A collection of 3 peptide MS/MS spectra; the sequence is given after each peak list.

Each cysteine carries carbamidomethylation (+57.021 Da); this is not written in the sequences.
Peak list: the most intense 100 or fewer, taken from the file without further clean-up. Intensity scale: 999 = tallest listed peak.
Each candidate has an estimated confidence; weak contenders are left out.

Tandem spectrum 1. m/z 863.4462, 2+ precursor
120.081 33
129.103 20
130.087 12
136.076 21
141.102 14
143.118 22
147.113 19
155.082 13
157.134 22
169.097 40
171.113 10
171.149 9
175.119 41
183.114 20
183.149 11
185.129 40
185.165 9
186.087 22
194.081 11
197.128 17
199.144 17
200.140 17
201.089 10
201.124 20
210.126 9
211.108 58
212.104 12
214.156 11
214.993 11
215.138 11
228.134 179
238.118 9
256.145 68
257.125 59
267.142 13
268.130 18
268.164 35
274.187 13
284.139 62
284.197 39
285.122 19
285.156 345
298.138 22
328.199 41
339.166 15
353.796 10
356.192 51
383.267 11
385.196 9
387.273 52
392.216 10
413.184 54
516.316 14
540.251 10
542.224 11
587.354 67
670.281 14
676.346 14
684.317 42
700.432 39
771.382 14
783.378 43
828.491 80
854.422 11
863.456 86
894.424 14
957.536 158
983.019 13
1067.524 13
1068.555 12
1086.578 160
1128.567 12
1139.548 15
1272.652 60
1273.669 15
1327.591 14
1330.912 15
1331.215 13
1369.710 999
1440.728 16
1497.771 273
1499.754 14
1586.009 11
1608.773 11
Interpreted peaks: 175.119 y1 +R | 274.187 y2 +V | 387.273 y3 +I | 516.316 y4 +E | 587.354 y5 +A | 700.432 y6 +L | 828.491 y7 +Q | 957.536 y8 +E | 1086.578 y9 +E | 1272.652 y10 +W | 1369.710 y11 +P | 1497.771 y13 +GA | 228.134 b2 +VQ | 285.156 b3 +G | 356.192 b4 +A | 676.346 y11-H2O^2+ | 210.126 b2-H2O | 211.108 b2-NH3 | 267.142 b3-H2O | 268.130 b3-NH3 | 339.166 b4-NH3 | 200.140 a2 | 328.199 a4 | 141.102 AP-CO internal | 157.134 LA-CO internal | 169.097 AP internal | 185.129 LA internal | 186.087 QG internal | 256.145 PW-CO internal | 257.125 QGA internal | 284.139 PW internal | 413.184 PWE internal | 542.224 PWEE internal | 670.281 PWEEQ internal
Rank 1: VQGAPWEEQLAEIVR picked at isotope +1 (0.90)
Theoretical neutral mass: 1723.8893 Da | Explained intensity: 78% | Taxon: Verticillium dahliae | Residues whose order the peaks leave open: V1-Q2

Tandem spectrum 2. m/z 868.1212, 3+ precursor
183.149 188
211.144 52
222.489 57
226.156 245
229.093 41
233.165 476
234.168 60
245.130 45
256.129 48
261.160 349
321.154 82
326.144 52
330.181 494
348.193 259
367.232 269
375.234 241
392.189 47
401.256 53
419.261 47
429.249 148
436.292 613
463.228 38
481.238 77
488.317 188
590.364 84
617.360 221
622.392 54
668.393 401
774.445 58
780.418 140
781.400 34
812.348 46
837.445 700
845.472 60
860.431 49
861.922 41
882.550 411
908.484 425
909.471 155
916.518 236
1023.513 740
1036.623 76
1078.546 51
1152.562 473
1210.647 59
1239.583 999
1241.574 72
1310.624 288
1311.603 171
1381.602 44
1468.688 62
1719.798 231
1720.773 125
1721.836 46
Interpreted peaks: 375.234 y3 +SLR | 488.317 y4 +I | 617.360 y5 +E | 780.418 y6 +Y | 837.445 y7 +G | 908.484 y8 +A | 1023.513 y9 +D | 1152.562 y10 +E | 1239.583 y11 +S | 1310.624 y12 +A | 1468.688 y14 +SA | 1719.798 y17 +PGP | 261.160 b2 +LF | 348.193 b3 +S | 882.550 b8 | 1036.623 b10 +PG | 330.181 b3-H2O | 429.249 b4-H2O | 233.165 a2 | 183.149 PI-CO internal | 211.144 PI internal | 226.156 PK internal | 256.129 PSA internal | 436.292 PKPI internal | 481.238 PGPSAA internal | 590.364 PKPIPG internal | 234.168 a2 isotope
Rank 1: LFSVPKPIPGPSAASEDAGYEISLR picked at isotope +1 (0.99)
Theoretical neutral mass: 2600.3486 Da | Explained intensity: 77% | Taxon: Verticillium dahliae | Residues whose order the peaks leave open: L1-F2, V4-I8, P9-G10, S12-A13, S23-R25

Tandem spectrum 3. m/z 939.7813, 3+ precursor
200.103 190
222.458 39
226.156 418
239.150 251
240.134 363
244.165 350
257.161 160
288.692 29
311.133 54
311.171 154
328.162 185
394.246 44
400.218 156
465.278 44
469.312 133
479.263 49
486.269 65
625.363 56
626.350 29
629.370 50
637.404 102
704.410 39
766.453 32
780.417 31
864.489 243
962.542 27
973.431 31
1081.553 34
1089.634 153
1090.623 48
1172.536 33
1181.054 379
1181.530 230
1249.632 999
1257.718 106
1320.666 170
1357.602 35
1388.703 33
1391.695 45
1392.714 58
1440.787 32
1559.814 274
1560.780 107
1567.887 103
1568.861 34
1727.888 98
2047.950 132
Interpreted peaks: 244.165 y2 +PK | 486.269 y4 +NQ | 973.431 y8 | 2047.950 y19 | 1181.054 y22^2+ +PSE | 200.103 b2 +AQ | 328.162 b3 +Q | 226.156 y2-H2O | 1172.536 y22-NH3^2+ | 311.133 b3-NH3 | 240.134 PAA internal | 311.171 PAAA internal
Rank 1: AQQKPSEPEPVARPAAADDEQDNQPK picked at isotope +1 (0.85)
Theoretical neutral mass: 2815.3373 Da | Explained intensity: 37% | Residues whose order the peaks leave open: A1-Q2, P5-E7, P8-D18, D19-D22, N23-Q24, P25-K26

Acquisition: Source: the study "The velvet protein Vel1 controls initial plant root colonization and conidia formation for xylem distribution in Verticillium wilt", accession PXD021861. The sample material stems from Verticillium dahliae JR2. The protease here was trypsin. For these measurements the instrument was Q Exactive HF. Note that fragments of known charge are reported as if singly charged.